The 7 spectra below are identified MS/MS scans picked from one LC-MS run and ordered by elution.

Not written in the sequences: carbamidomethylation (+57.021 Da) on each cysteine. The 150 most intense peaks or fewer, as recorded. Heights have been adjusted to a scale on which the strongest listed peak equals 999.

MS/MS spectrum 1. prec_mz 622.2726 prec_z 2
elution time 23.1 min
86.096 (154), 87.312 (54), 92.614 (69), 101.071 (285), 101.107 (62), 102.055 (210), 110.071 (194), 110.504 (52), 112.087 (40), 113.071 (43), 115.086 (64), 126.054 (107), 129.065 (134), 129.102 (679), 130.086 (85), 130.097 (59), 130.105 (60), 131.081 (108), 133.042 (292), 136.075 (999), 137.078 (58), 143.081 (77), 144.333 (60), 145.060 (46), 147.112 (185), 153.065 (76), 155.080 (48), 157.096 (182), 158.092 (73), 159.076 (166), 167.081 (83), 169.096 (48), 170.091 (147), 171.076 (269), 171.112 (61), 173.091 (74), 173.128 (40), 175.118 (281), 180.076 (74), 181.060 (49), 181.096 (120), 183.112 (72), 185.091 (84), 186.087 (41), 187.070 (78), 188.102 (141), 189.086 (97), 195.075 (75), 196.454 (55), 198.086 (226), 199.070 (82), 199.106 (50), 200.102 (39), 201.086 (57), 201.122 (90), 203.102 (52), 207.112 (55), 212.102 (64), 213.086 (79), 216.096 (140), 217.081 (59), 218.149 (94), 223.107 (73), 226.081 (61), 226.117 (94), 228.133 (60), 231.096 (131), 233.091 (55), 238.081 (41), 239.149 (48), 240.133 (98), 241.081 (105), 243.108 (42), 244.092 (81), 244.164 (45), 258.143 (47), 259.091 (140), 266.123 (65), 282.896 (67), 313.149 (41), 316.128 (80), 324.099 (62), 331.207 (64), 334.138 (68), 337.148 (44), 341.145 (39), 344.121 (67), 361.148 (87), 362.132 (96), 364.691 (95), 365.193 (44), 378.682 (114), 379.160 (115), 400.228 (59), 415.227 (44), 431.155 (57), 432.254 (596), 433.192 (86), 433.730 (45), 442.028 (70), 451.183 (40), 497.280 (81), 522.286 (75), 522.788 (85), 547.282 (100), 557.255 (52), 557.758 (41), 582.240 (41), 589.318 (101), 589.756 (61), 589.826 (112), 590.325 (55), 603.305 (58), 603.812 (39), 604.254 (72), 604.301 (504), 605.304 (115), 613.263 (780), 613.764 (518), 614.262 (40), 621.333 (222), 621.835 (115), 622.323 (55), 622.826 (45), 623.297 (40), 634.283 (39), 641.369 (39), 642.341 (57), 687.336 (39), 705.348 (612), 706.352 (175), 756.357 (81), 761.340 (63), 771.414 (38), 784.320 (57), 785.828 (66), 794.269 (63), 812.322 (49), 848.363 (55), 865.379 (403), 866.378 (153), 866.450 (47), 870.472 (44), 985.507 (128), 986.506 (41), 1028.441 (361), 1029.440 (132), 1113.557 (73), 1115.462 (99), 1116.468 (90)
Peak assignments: y1 at 175.118, y3 at 331.207, y4 at 432.254, y5 at 547.282, y6 at 604.301, y7 at 705.348, y8 at 865.379, y8^2+ at 433.192, y9 at 1028.441, y10 at 1115.462, b2 at 216.096, b3 at 379.160, y1-17 at 158.092, y4-17 at 415.227, y7-18 at 687.336, b2-18 at 198.086, b2-17 at 199.070, b3-18 at 361.148, b3-17 at 362.132, b7-18 at 794.269, a1 at 101.071, a2 at 188.102, precursor-18^2+ at 613.263, internal-GV-28 at 129.102, internal-TG-28 at 131.081, internal-GV at 157.096, internal-TG at 159.076, internal-DT-28 at 189.086, internal-DT at 217.081, internal-TGV-18 at 240.133, internal-TGV at 258.143, internal-YC at 324.099, imm R-17 at 112.087, imm C(cam) at 133.042, imm Y at 136.075, internal-GV-28 13C at 130.105, imm Y 13C at 137.078, y6 13C at 605.304, precursor-18^2+ 13C at 613.764, precursor-18^2+ 13C2 at 614.262, y7 13C at 706.352, y8 13C at 866.378, y9 13C at 1029.440, y10 13C at 1116.468
Ranked matches:
* QSYCTGDTGVR - confident, 99%

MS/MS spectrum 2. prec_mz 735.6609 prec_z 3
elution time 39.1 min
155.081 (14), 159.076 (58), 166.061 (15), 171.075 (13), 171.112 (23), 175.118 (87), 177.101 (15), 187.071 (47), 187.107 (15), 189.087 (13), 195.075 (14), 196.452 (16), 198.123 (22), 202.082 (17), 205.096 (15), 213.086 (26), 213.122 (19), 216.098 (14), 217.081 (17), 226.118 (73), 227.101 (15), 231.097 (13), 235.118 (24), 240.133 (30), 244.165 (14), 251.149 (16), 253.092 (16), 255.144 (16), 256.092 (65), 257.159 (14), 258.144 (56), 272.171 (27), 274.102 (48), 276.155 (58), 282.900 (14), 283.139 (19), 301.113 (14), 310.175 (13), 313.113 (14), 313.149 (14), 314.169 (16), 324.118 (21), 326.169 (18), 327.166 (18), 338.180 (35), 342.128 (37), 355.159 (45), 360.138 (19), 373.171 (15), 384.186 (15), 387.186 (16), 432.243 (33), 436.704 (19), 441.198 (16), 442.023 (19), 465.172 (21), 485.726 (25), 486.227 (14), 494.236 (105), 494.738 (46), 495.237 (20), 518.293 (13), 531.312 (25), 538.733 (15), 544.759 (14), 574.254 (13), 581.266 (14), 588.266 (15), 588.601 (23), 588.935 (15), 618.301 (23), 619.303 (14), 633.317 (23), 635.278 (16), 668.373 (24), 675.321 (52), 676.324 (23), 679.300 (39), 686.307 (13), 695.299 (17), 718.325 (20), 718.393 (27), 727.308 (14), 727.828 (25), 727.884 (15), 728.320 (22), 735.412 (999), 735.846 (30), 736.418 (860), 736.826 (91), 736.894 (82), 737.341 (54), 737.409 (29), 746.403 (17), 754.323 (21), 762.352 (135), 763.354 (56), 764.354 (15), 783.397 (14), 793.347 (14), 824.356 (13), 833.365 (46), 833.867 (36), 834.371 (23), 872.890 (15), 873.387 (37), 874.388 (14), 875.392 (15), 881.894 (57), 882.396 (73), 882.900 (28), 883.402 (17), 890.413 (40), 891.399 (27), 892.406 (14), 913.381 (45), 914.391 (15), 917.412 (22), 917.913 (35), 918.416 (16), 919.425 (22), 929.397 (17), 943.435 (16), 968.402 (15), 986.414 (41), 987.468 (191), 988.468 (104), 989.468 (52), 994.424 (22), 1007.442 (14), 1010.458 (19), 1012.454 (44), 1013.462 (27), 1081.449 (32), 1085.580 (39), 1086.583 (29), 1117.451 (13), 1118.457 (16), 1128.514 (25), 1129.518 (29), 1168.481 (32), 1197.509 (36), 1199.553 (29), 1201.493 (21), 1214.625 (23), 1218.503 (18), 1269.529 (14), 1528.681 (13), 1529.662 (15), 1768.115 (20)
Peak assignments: y1 at 175.118, y2 at 272.171, y6 at 618.301, y7 at 675.321, y8 at 762.352, y9 at 890.413, y10 at 987.468, y10^2+ at 494.236, y11^2+ at 544.759, b4 at 384.186, b7 at 686.307, b9 at 929.397, b10 at 986.414, b11 at 1117.451, b12 at 1218.503, y2-17 at 255.144, y8-17^2+ at 373.171, y9-17 at 873.387, y9-18^2+ at 436.704, y10-17^2+ at 485.726, b6-18 at 581.266, b10-18 at 968.402, a2 at 171.112, internal-SGG at 202.082, internal-PGQ at 283.139, internal-QDG at 301.113, internal-PQS at 313.149, internal-TPQ at 327.166, y10-17^2+ 13C at 486.227, y10^2+ 13C at 494.738, y10^2+ 13C2 at 495.237, y6 13C at 619.303, y7 13C at 676.324, y8 13C at 763.354, y8 13C2 at 764.354, y9-17 13C at 874.388, y9-17 13C2 at 875.392, y10 13C at 988.468, y10 13C2 at 989.468, b11 13C at 1118.457
Ranked matches:
* TPGQSQSQDGMTPQSGGGMTPR - fairly confident, 90%

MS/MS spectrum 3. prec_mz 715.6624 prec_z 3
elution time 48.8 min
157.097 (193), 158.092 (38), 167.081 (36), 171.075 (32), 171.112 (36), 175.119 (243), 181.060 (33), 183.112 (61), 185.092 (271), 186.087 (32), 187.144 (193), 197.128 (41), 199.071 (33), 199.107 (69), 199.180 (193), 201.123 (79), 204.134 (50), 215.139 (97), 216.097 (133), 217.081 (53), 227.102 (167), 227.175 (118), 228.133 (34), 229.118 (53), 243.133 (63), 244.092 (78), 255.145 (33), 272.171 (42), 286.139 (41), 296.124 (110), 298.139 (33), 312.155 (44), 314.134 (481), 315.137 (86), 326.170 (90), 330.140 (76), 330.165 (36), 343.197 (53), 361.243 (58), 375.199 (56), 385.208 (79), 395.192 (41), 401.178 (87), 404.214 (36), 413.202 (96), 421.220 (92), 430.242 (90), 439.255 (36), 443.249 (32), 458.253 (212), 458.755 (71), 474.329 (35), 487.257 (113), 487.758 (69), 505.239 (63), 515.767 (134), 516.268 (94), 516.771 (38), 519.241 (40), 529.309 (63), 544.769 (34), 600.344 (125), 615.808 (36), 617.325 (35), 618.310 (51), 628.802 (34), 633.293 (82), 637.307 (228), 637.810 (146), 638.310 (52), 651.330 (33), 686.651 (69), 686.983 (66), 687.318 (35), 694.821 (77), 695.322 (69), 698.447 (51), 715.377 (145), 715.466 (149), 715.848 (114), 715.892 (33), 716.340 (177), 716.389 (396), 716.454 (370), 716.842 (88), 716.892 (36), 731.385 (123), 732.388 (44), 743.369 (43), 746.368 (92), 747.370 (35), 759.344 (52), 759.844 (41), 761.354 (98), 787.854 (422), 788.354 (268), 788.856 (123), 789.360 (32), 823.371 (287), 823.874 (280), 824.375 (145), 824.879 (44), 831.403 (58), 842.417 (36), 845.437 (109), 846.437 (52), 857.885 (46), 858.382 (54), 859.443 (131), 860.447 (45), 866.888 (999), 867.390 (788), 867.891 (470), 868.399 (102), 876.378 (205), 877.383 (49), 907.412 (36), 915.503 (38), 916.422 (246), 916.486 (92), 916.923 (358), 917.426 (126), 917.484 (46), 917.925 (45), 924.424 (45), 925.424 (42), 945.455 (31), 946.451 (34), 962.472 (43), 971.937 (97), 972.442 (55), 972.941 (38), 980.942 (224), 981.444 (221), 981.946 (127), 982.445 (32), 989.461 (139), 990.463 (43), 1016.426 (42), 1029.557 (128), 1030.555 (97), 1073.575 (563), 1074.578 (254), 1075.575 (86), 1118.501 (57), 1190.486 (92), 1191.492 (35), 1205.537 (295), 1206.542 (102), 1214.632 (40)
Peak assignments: y1 at 175.119, y3 at 375.199, y5 at 617.325, y8 at 915.503, y8^2+ at 458.253, y9^2+ at 515.767, y11^2+ at 637.307, y12^2+ at 694.821, y13^2+ at 759.344, y14^2+ at 787.854, y15^2+ at 823.371, y16^2+ at 866.888, y17^2+ at 916.422, y18^2+ at 980.942, y19^3+ at 686.651, b2 at 185.092, b3 at 314.134, b4 at 413.202, y1-17 at 158.092, y11-17^2+ at 628.802, y16-18^2+ at 857.885, y16-17^2+ at 858.382, y17-18^2+ at 907.412, y18-18^2+ at 971.937, b2-18 at 167.081, b3-18 at 296.124, b4-18 at 395.192, a2 at 157.097, a3 at 286.139, a4 at 385.208, internal-PE-28 at 199.107, internal-EV-28 at 201.123, internal-LE-28 at 215.139, internal-PE at 227.102, internal-EV at 229.118, internal-LE at 243.133, internal-DQ at 244.092, internal-PEV at 326.170, b3 13C at 315.137, y8^2+ 13C at 458.755, y9^2+ 13C at 516.268, y9^2+ 13C2 at 516.771, y11^2+ 13C at 637.810, y11^2+ 13C2 at 638.310, y19^3+ 13C at 686.983, y19^3+ 13C2 at 687.318, y12^2+ 13C at 695.322, y13^2+ 13C at 759.844, y14^2+ 13C at 788.354, y14^2+ 13C2 at 788.856, y14^2+ 13C3 at 789.360, y15^2+ 13C at 823.874, y15^2+ 13C2 at 824.375, y15^2+ 13C3 at 824.879, y16^2+ 13C at 867.390, y16^2+ 13C2 at 867.891, y16^2+ 13C3 at 868.399, y17^2+ 13C at 916.923, y17^2+ 13C2 at 917.426, y17^2+ 13C3 at 917.925, y18-18^2+ 13C at 972.442, y18-18^2+ 13C2 at 972.941, y18^2+ 13C at 981.444, y18^2+ 13C2 at 981.946, y18^2+ 13C3 at 982.445
Ranked matches:
* SPEVSAGEDQDDAARLEAER - confident, 99%
Another precursor seems to contribute: TNNALAVQVDAEGK (2+, m/z 715.37): y2 at 204.134, b2 at 216.097, b3 at 330.140, b4 at 401.178, y4 at 404.214, y5 at 519.241, y6 at 618.310, y7 at 746.368, y8 at 845.437, y10 at 1029.557, y12 at 1214.632

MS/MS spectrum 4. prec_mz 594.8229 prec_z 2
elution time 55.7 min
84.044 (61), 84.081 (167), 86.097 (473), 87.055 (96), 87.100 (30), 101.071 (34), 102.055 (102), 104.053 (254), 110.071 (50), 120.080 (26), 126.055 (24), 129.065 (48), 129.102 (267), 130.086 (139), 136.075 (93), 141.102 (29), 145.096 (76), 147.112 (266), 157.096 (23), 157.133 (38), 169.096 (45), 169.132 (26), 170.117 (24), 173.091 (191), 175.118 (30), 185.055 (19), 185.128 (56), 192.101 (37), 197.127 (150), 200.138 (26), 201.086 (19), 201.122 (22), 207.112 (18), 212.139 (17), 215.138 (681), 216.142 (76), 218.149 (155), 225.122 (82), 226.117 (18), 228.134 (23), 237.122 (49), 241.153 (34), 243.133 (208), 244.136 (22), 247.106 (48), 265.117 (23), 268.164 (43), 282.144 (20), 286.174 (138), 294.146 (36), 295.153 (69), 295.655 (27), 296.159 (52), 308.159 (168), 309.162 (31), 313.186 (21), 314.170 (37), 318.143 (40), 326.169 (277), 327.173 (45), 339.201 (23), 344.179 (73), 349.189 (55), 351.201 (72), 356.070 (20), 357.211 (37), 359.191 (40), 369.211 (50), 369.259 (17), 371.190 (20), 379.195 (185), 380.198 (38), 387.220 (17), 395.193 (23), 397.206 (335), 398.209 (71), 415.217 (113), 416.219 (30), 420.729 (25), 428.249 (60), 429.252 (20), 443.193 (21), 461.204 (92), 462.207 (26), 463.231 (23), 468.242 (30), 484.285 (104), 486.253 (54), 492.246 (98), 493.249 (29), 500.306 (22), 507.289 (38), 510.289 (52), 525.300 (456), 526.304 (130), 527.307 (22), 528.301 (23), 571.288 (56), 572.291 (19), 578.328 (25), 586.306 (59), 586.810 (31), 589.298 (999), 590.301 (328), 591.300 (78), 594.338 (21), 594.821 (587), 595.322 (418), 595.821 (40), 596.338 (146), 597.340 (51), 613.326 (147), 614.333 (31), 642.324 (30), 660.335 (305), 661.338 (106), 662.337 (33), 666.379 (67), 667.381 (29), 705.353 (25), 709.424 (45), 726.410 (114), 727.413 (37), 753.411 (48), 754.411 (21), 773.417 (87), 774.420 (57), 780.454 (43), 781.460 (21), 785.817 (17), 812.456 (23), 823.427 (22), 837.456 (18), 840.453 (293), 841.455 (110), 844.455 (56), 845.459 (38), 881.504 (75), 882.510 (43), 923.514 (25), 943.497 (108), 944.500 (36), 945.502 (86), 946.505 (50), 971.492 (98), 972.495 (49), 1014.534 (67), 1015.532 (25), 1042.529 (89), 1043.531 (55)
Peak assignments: y1 at 147.112, y2 at 218.149, y3 at 349.189, y4 at 463.231, y6 at 705.353, b3 at 369.259, b4 at 484.285, b5 at 613.326, b6 at 726.410, b7 at 840.453, b7^2+ at 420.729, b8 at 971.492, b8^2+ at 486.253, b9 at 1042.529, y1-18 at 129.102, y1-17 at 130.086, y2-18 at 200.138, y2-17 at 201.122, y6-18^2+ at 344.179, b7-17 at 823.427, a7 at 812.456, a8 at 943.497, a9 at 1014.534, precursor-17^2+ at 586.306, precursor^2+ at 594.821, imm E-18 at 84.044, imm K-17 at 84.081, imm L/I at 86.097, imm N at 87.055, imm E at 102.055, imm M at 104.053, imm L/I 13C at 87.100, precursor-17^2+ 13C at 586.810, precursor^2+ 13C at 595.322, precursor^2+ 13C2 at 595.821, b5 13C at 614.333, b6 13C at 727.413, b7 13C at 841.455, a8 13C at 944.500, b8 13C at 972.495, a9 13C at 1015.532, b9 13C at 1043.531
Ranked matches:
* RVLDELNMAK - fairly confident, 95%
Another precursor seems to contribute: EITALAPPTM(+15.99)K (2+, m/z 594.32): b2 at 243.133, y2 at 294.146, y3 at 395.193, b4 at 415.217, y4 at 492.246, b5 at 528.301, y5 at 589.298, y6 at 660.335, y7 at 773.417, y8 at 844.455, y9 at 945.502

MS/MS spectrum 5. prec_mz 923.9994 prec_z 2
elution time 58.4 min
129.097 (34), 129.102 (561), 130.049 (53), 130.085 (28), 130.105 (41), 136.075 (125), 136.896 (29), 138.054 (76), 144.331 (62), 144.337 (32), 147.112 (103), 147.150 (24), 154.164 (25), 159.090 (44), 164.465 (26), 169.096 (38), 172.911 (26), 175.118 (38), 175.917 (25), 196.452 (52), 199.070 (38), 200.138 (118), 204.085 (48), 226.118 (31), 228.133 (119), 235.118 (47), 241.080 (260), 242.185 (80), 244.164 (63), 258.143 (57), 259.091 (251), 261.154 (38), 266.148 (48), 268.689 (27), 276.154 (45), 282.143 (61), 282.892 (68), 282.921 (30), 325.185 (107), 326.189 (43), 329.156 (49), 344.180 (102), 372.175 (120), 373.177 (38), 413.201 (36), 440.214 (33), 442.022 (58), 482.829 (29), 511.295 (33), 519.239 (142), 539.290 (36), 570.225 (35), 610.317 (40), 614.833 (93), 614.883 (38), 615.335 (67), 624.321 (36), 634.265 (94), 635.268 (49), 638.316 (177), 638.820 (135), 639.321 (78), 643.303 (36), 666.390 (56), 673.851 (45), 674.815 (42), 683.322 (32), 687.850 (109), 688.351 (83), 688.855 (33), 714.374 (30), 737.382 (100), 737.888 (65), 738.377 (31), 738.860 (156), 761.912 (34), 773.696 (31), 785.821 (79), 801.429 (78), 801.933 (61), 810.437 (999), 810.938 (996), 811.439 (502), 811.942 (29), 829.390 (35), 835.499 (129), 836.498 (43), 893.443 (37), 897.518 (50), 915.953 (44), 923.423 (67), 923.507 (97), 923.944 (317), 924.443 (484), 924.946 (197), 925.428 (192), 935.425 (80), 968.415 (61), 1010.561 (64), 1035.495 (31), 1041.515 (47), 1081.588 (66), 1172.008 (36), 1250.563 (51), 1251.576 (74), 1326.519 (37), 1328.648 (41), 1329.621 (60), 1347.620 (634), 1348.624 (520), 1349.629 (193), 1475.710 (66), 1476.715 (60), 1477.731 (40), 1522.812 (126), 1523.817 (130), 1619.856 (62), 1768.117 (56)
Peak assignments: y1 at 147.112, y6 at 666.390, y10 at 1010.561, y11 at 1081.588, y16 at 1522.812, y16^2+ at 761.912, y17 at 1619.856, y17^2+ at 810.437, b2 at 228.133, b3 at 325.185, y1-18 at 129.102, y1-17 at 130.085, y17-18^2+ at 801.429, a2 at 200.138, internal-GTV at 258.143, internal-PPS at 282.143, internal-PPSGT at 440.214, y1-18 13C at 130.105, b3 13C at 326.189, y17-18^2+ 13C at 801.933, y17^2+ 13C at 810.938, y17^2+ 13C2 at 811.439, y17^2+ 13C3 at 811.942, y16 13C at 1523.817
Ranked matches:
* NLPPSGTVASSGISPHVVK - fairly confident, 90%

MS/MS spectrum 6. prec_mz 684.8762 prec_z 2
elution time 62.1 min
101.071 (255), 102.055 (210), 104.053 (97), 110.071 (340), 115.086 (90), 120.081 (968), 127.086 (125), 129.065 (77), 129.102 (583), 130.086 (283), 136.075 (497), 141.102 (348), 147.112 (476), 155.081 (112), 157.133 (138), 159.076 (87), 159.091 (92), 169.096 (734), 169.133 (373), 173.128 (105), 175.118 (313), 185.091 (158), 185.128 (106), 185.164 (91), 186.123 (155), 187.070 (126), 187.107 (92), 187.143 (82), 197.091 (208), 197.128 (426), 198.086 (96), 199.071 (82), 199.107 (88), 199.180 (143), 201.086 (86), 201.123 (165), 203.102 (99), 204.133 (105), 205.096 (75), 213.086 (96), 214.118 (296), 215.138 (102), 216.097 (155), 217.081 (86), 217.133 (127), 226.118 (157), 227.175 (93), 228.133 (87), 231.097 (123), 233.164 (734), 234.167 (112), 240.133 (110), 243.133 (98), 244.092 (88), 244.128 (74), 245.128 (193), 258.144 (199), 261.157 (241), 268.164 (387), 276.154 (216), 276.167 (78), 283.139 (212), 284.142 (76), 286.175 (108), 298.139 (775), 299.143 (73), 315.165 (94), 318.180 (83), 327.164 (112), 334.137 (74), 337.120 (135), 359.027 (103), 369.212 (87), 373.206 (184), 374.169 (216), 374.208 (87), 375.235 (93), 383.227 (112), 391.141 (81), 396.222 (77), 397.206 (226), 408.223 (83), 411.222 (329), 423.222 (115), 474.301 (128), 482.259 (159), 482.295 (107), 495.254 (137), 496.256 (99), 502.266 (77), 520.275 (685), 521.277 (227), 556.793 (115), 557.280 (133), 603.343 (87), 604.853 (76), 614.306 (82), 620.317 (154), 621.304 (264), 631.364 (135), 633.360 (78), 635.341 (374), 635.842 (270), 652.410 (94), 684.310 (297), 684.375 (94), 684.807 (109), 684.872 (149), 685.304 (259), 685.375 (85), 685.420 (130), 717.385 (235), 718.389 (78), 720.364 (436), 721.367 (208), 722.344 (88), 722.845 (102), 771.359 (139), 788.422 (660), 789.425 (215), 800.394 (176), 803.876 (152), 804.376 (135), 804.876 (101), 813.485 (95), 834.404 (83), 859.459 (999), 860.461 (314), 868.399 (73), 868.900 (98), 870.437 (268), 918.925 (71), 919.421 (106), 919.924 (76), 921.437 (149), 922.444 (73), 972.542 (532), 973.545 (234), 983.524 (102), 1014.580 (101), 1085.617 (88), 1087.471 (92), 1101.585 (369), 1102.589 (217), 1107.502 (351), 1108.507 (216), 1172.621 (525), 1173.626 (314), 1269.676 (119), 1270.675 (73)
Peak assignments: y1 at 175.118, y2 at 276.167, y3 at 375.235, y4 at 474.301, y5 at 603.343, y6 at 717.385, y7 at 788.422, y8 at 859.459, y9 at 972.542, y10 at 1101.585, y11 at 1172.621, y12 at 1269.676, y12^2+ at 635.341, b2 at 197.128, b3 at 268.164, b4 at 397.206, a2 at 169.133, a4 at 369.212, precursor^2+ at 684.872, internal-PAE at 298.139, internal-PAEL at 411.222, internal-PAELA at 482.259, imm E at 102.055, internal-PAE 13C at 299.143, y12^2+ 13C at 635.842, precursor^2+ 13C at 685.375, y6 13C at 718.389, y7 13C at 789.425, y8 13C at 860.461, y9 13C at 973.545, y10 13C at 1102.589, y11 13C at 1173.626, y12 13C at 1270.675
Ranked matches:
* VPAELAANEVVTR - confident, 99%
Another precursor seems to contribute: LFGESNPQSFNK (2+, m/z 684.34): y1 at 147.112, b2 at 261.157, b3 at 318.180, y3 at 408.223, y4 at 495.254, y6 at 720.364, y7 at 834.404, y8 at 921.437, b10 at 1107.502

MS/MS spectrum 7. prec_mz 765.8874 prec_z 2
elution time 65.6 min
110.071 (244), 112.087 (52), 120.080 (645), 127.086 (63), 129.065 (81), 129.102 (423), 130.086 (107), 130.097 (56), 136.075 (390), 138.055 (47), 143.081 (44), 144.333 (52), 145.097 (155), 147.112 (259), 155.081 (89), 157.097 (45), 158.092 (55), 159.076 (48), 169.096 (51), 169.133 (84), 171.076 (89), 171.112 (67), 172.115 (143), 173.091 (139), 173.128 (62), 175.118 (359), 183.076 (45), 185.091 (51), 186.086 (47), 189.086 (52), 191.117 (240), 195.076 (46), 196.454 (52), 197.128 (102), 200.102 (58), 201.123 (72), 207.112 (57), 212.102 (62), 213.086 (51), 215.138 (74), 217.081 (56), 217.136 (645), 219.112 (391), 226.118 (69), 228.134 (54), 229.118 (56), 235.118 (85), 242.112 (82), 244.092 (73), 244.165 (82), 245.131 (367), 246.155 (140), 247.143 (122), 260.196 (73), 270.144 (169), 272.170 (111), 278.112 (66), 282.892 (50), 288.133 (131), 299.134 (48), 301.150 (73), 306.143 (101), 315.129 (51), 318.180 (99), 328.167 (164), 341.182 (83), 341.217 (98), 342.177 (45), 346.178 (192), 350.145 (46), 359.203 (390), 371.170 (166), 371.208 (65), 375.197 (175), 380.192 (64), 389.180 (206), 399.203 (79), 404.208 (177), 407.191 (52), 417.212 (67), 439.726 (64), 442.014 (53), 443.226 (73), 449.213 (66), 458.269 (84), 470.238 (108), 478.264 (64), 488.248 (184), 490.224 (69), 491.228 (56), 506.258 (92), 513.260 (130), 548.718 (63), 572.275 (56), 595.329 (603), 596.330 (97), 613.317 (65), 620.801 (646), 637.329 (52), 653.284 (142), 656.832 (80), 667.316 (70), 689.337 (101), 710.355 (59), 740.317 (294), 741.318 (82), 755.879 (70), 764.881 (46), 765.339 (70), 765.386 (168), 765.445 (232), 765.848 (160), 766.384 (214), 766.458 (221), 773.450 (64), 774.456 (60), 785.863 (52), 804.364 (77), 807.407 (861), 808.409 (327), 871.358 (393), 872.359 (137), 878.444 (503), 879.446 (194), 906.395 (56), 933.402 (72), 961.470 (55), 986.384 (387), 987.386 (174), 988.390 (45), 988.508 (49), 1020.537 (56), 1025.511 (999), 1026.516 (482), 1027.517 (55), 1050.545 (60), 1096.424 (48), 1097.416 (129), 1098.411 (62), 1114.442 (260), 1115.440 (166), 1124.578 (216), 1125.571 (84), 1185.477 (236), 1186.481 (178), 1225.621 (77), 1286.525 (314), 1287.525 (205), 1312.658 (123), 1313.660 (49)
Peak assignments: y1 at 175.118, y3 at 359.203, y4 at 458.269, y5 at 595.329, y6 at 710.355, y7 at 807.407, y7^2+ at 404.208, y8 at 878.444, y8^2+ at 439.726, y9 at 1025.511, y9^2+ at 513.260, y10 at 1124.578, y11 at 1225.621, y11^2+ at 613.317, y12 at 1312.658, y12^2+ at 656.832, b2 at 219.112, b3 at 306.143, b4 at 407.191, b5 at 506.258, y1-17 at 158.092, y3-17 at 342.177, b3-18 at 288.133, b4-18 at 389.180, b5-18 at 488.248, a2 at 191.117, a5 at 478.264, internal-PS-28 at 157.097, internal-AS at 159.076, internal-AP at 169.096, internal-VP-28 at 169.133, internal-ST-18 at 171.076, internal-TV-28 at 173.128, internal-PS at 185.091, internal-ST at 189.086, internal-VP at 197.128, internal-TV at 201.123, internal-PD at 213.086, internal-VF at 247.143, internal-VFA at 318.180, internal-PDH at 350.145, internal-PDHV at 449.213, imm H at 110.071, imm R-17 at 112.087, imm F at 120.080, y5 13C at 596.330, y7 13C at 808.409, y8 13C at 879.446, y9 13C at 1026.516, y9 13C2 at 1027.517, y10 13C at 1125.571, y12 13C at 1313.660
Ranked matches:
* FASTVFAPDHVPSR - confident, 99%
Another precursor seems to contribute: MLTAQDMSYDEAR (2+, m/z 765.83): b2 at 245.131, y2 at 246.155, b3 at 346.178, y3 at 375.197, b4 at 417.212, y4 at 490.224, y5 at 653.284, y6 at 740.317, y7 at 871.358, y8 at 986.384, y9 at 1114.442, y10 at 1185.477, y11 at 1286.525

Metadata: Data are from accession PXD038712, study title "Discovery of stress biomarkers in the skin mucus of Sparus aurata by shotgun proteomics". Biological source: Sparus aurata. Gilthead seabream were exposed to mild and more intense levels of different stressors (overcrowding, repeated net-handling, hypoxia) in triplicate tanks, with four fish per tank sampled. Skin mucus proteomes were profiled by shotgun proteomics to find minimally invasive stress biomarkers and stress-related pathway changes. enzyme=trypsin. For these measurements the instrument was Q Exactive.